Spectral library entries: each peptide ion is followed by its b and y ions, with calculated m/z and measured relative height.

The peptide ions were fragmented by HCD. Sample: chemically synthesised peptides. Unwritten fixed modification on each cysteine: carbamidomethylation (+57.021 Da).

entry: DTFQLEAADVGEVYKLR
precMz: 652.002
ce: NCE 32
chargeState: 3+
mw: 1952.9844
data:
- mass: 175.119
  y: 15
  annotation: "y1"
- mass: 217.082
  y: 29
  annotation: "b2"
- mass: 288.203
  y: 11
  annotation: "y2"
- mass: 364.150
  y: 6
  annotation: "b3"
- mass: 416.298
  y: 13
  annotation: "y3"
- mass: 432.751
  y: 14
  annotation: "y7++"
- mass: 482.285
  y: 26
  annotation: "y8++"
- mass: 492.209
  y: 12
  annotation: "b4"
- mass: 539.798
  y: 15
  annotation: "y9++"
- mass: 575.317
  y: 27
  annotation: "y10++"
- mass: 579.361
  y: 26
  annotation: "y4"
- mass: 605.293
  y: 2
  annotation: "b5"
- mass: 610.835
  y: 48
  annotation: "y11++"
- mass: 675.357
  y: 47
  annotation: "y12++"
- mass: 678.430
  y: 24
  annotation: "y5"
- mass: 731.899
  y: 71
  annotation: "y13++"
- mass: 795.928
  y: 13
  annotation: "y14++"
- mass: 807.472
  y: 13
  annotation: "y6"
- mass: 864.494
  y: 100
  annotation: "y7"
- mass: 869.462
  y: 12
  annotation: "y15++"
- mass: 963.562
  y: 37
  annotation: "y8"
- mass: 1078.589
  y: 37
  annotation: "y9"
- mass: 1149.626
  y: 21
  annotation: "y10"
- mass: 1220.663
  y: 23
  annotation: "y11"
- mass: 1349.706
  y: 12
  annotation: "y12"
- mass: 1462.790
  y: 3
  annotation: "y13"

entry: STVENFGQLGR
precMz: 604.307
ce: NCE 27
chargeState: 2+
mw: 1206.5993
data:
- mass: 175.119
  y: 6
  annotation: "y1"
- mass: 189.087
  y: 30
  annotation: "b2"
- mass: 232.140
  y: 28
  annotation: "y2"
- mass: 288.155
  y: 10
  annotation: "b3"
- mass: 339.190
  y: 1
  annotation: "y6++"
- mass: 345.224
  y: 20
  annotation: "y3"
- mass: 396.212
  y: 3
  annotation: "y7++"
- mass: 417.198
  y: 14
  annotation: "b4"
- mass: 460.733
  y: 4
  annotation: "y8++"
- mass: 473.283
  y: 11
  annotation: "y4"
- mass: 510.267
  y: 17
  annotation: "y9++"
- mass: 530.305
  y: 100
  annotation: "y5"
- mass: 531.241
  y: 4
  annotation: "b5"
- mass: 560.791
  y: 3
  annotation: "y10++"
- mass: 677.373
  y: 52
  annotation: "y6"
- mass: 678.309
  y: 4
  annotation: "b6"
- mass: 791.416
  y: 89
  annotation: "y7"
- mass: 863.389
  y: 1
  annotation: "b8"
- mass: 920.458
  y: 94
  annotation: "y8"
- mass: 976.473
  y: 2
  annotation: "b9"
- mass: 1019.527
  y: 32
  annotation: "y9"

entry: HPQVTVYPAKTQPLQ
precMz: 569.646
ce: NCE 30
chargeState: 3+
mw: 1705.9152
data:
- mass: 147.076
  y: 90
  annotation: "y1"
- mass: 235.119
  y: 25
  annotation: "b2"
- mass: 260.160
  y: 7
  annotation: "y2"
- mass: 282.150
  y: 7
  annotation: "b5++"
- mass: 331.685
  y: 2
  annotation: "b6++"
- mass: 357.213
  y: 23
  annotation: "y3"
- mass: 363.178
  y: 4
  annotation: "b3"
- mass: 413.216
  y: 2
  annotation: "b7++"
- mass: 441.756
  y: 46
  annotation: "y8++"
- mass: 461.743
  y: 1
  annotation: "b8++"
- mass: 462.246
  y: 8
  annotation: "b4"
- mass: 485.272
  y: 3
  annotation: "y4"
- mass: 523.287
  y: 6
  annotation: "y9++"
- mass: 561.309
  y: 2
  annotation: "b10++"
- mass: 563.294
  y: 20
  annotation: "b5"
- mass: 586.320
  y: 1
  annotation: "y5"
- mass: 611.833
  y: 3
  annotation: "b11++"
- mass: 623.346
  y: 8
  annotation: "y11++"
- mass: 662.362
  y: 100
  annotation: "b6"
- mass: 675.862
  y: 28
  annotation: "b12++"
- mass: 714.414
  y: 9
  annotation: "y6"
- mass: 780.930
  y: 6
  annotation: "b14++"
- mass: 785.452
  y: 13
  annotation: "y7"
- mass: 825.425
  y: 43
  annotation: "b7"
- mass: 882.504
  y: 75
  annotation: "y8"
- mass: 993.515
  y: 8
  annotation: "b9"
- mass: 1045.568
  y: 5
  annotation: "y9"
- mass: 1121.610
  y: 1
  annotation: "b10"

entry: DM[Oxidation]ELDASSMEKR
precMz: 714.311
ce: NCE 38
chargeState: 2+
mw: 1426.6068
data:
- mass: 175.119
  y: 51
  annotation: "y1"
- mass: 263.070
  y: 73
  annotation: "b2"
- mass: 303.214
  y: 32
  annotation: "y2"
- mass: 392.112
  y: 51
  annotation: "b3"
- mass: 432.257
  y: 8
  annotation: "y3"
- mass: 563.297
  y: 9
  annotation: "y4"
- mass: 650.329
  y: 22
  annotation: "y5"
- mass: 737.361
  y: 39
  annotation: "y6"
- mass: 808.398
  y: 69
  annotation: "y7"
- mass: 923.425
  y: 100
  annotation: "y8"
- mass: 1036.509
  y: 53
  annotation: "y9"
- mass: 1165.552
  y: 29
  annotation: "y10"

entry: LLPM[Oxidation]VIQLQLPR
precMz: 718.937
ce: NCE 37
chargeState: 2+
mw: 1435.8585
data:
- mass: 175.119
  y: 8
  annotation: "y1"
- mass: 227.175
  y: 6
  annotation: "b2"
- mass: 272.172
  y: 40
  annotation: "y2"
- mass: 385.256
  y: 20
  annotation: "y3"
- mass: 513.314
  y: 27
  annotation: "y4"
- mass: 557.326
  y: 2
  annotation: "y9++"
- mass: 570.332
  y: 2
  annotation: "b5"
- mass: 605.852
  y: 26
  annotation: "y10++"
- mass: 626.398
  y: 43
  annotation: "y5"
- mass: 754.457
  y: 87
  annotation: "y6"
- mass: 867.541
  y: 100
  annotation: "y7"
- mass: 966.609
  y: 97
  annotation: "y8"
- mass: 1113.645
  y: 10
  annotation: "y9"
- mass: 1210.698
  y: 6
  annotation: "y10"

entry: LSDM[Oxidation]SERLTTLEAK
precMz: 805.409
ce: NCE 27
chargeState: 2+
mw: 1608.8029
data:
- mass: 147.113
  y: 39
  annotation: "y1"
- mass: 218.150
  y: 100
  annotation: "y2"
- mass: 347.193
  y: 28
  annotation: "y3"
- mass: 460.277
  y: 11
  annotation: "y4"
- mass: 561.324
  y: 11
  annotation: "y5"
- mass: 575.774
  y: 6
  annotation: "b10++"
- mass: 647.837
  y: 39
  annotation: "y11++"
- mass: 696.837
  y: 17
  annotation: "b12++"
- mass: 705.351
  y: 11
  annotation: "y12++"
- mass: 732.356
  y: 11
  annotation: "b13++"
- mass: 748.867
  y: 17
  annotation: "y13++"
- mass: 931.557
  y: 6
  annotation: "y8"
- mass: 1049.493
  y: 11
  annotation: "b9"
- mass: 1150.541
  y: 17
  annotation: "b10"
- mass: 1263.625
  y: 22
  annotation: "b11"
- mass: 1392.667
  y: 56
  annotation: "b12"
- mass: 1463.705
  y: 22
  annotation: "b13"

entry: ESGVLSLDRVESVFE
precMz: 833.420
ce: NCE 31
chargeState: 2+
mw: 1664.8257
data:
- mass: 148.060
  y: 19
  annotation: "y1"
- mass: 217.082
  y: 9
  annotation: "b2"
- mass: 274.103
  y: 18
  annotation: "b3"
- mass: 295.129
  y: 100
  annotation: "y2"
- mass: 373.172
  y: 13
  annotation: "b4"
- mass: 486.256
  y: 5
  annotation: "b5"
- mass: 573.288
  y: 6
  annotation: "b6"
- mass: 593.309
  y: 4
  annotation: "b11++"
- mass: 636.825
  y: 5
  annotation: "b12++"
- mass: 686.372
  y: 5
  annotation: "b7"
- mass: 865.441
  y: 7
  annotation: "y7"
- mass: 957.500
  y: 8
  annotation: "b9"
- mass: 980.468
  y: 10
  annotation: "y8"
- mass: 1056.568
  y: 8
  annotation: "b10"
- mass: 1093.552
  y: 12
  annotation: "y9"
- mass: 1180.584
  y: 47
  annotation: "y10"
- mass: 1185.611
  y: 20
  annotation: "b11"
- mass: 1272.643
  y: 21
  annotation: "b12"
- mass: 1293.668
  y: 42
  annotation: "y11"
- mass: 1371.711
  y: 40
  annotation: "b13"

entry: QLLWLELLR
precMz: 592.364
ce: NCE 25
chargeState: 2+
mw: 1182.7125
data:
- mass: 175.119
  y: 11
  annotation: "y1"
- mass: 242.150
  y: 39
  annotation: "b2"
- mass: 288.203
  y: 11
  annotation: "y2"
- mass: 355.234
  y: 28
  annotation: "b3"
- mass: 401.287
  y: 17
  annotation: "y3"
- mass: 415.250
  y: 17
  annotation: "y6++"
- mass: 471.792
  y: 8
  annotation: "y7++"
- mass: 530.330
  y: 53
  annotation: "y4"
- mass: 541.313
  y: 3
  annotation: "b4"
- mass: 643.414
  y: 100
  annotation: "y5"
- mass: 829.493
  y: 81
  annotation: "y6"
- mass: 942.577
  y: 86
  annotation: "y7"
- mass: 1055.661
  y: 6
  annotation: "y8"

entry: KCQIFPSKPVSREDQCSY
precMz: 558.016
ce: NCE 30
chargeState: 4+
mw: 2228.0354
data:
- mass: 182.081
  y: 88
  annotation: "y1"
- mass: 269.113
  y: 32
  annotation: "y2"
- mass: 289.133
  y: 4
  annotation: "b2"
- mass: 339.176
  y: 4
  annotation: "b5++"
- mass: 387.702
  y: 2
  annotation: "b6++"
- mass: 417.191
  y: 8
  annotation: "b3"
- mass: 429.144
  y: 2
  annotation: "y3"
- mass: 495.266
  y: 2
  annotation: "b8++"
- mass: 530.276
  y: 49
  annotation: "b4"
- mass: 543.792
  y: 2
  annotation: "b9++"
- mass: 558.287
  y: 100
  annotation: "b14+++"
- mass: 593.326
  y: 1
  annotation: "b10++"
- mass: 600.974
  y: 31
  annotation: "b15+++"
- mass: 647.644
  y: 7
  annotation: "y16+++"
- mass: 654.317
  y: 26
  annotation: "b16+++"
- mass: 677.344
  y: 36
  annotation: "b5"
- mass: 683.328
  y: 14
  annotation: "b17+++"
- mass: 728.330
  y: 2
  annotation: "y12++"
- mass: 774.397
  y: 2
  annotation: "b6"
- mass: 776.857
  y: 19
  annotation: "y13++"
- mass: 836.927
  y: 6
  annotation: "b14++"
- mass: 861.429
  y: 9
  annotation: "b7"
- mass: 900.957
  y: 6
  annotation: "b15++"
- mass: 980.972
  y: 3
  annotation: "b16++"
- mass: 989.524
  y: 7
  annotation: "b8"
- mass: 1240.526
  y: 2
  annotation: "y10"

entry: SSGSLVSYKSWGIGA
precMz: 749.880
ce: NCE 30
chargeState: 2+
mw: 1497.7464
data:
- mass: 147.076
  y: 48
  annotation: "y2"
- mass: 175.071
  y: 19
  annotation: "b2"
- mass: 232.093
  y: 10
  annotation: "b3"
- mass: 260.160
  y: 14
  annotation: "y3"
- mass: 317.182
  y: 11
  annotation: "y4"
- mass: 319.125
  y: 39
  annotation: "b4"
- mass: 432.209
  y: 38
  annotation: "b5"
- mass: 531.277
  y: 22
  annotation: "b6"
- mass: 590.293
  y: 11
  annotation: "y6"
- mass: 618.309
  y: 9
  annotation: "b7"
- mass: 620.304
  y: 4
  annotation: "b12++"
- mass: 662.848
  y: 5
  annotation: "y13++"
- mass: 718.388
  y: 32
  annotation: "y7"
- mass: 881.452
  y: 30
  annotation: "y8"
- mass: 968.484
  y: 100
  annotation: "y9"
- mass: 996.500
  y: 6
  annotation: "b10"
- mass: 1067.552
  y: 64
  annotation: "y10"
- mass: 1180.636
  y: 13
  annotation: "y11"
- mass: 1182.579
  y: 4
  annotation: "b11"
- mass: 1239.600
  y: 27
  annotation: "b12"
- mass: 1324.690
  y: 3
  annotation: "y13"